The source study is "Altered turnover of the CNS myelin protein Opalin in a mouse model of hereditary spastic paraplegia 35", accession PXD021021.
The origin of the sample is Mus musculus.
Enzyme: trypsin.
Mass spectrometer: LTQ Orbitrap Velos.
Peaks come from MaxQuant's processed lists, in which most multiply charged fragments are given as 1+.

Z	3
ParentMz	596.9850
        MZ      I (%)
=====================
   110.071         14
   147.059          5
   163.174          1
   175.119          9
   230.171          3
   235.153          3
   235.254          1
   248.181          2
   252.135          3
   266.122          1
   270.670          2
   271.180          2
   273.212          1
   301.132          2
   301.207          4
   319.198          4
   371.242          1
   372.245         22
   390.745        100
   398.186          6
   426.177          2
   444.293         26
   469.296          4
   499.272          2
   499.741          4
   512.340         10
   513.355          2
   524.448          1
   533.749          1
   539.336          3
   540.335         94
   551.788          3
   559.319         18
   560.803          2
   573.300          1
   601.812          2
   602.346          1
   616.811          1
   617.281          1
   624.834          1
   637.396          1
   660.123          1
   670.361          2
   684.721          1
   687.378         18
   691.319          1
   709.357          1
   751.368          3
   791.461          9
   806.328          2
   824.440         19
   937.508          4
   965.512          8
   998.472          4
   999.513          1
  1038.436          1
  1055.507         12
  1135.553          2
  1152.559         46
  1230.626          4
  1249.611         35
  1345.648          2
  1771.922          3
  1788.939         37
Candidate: (tmt)-AAPAPPGC(pam)HQN(deam)GVIR (confidence 99%)
Mods: a TMT 6/10/11-plex tag on the N-terminus, propionamide on C8 and deamidation on N11
Elemental formula: C74[13C]4H126N23[15N]O22S
Theoretical neutral mass: 1787.9304 Da
Precursor error: +1.6 ppm
Matched intensity: 71%
Precursor neutral mass: 1787.933 Da
What each peak is: Imm-H = 110.07 | y1 = 175.12 | intact tag = 230.17 | int PPG = 252.14 | y2-NH3 = 271.18 | a1 = 273.21 | b1 = 301.21 | b2 = 372.25 | y4 = 444.29 | b3 = 469.30 | y8 2+ = 499.74 | a4 = 512.34 | b4 = 540.34 | b9 2+ = 551.79 | y5 = 559.32 | y6 = 687.38 | y13 2+ = 709.36 | b13 2+ = 751.37 | b7 = 791.46 | y7 = 824.44 | a8 = 937.51 | b8 = 965.51 | y9 = 1055.51 | y10 = 1152.56 | b10 = 1230.63 | y11 = 1249.61 | b11 = 1345.65 | p = 1788.94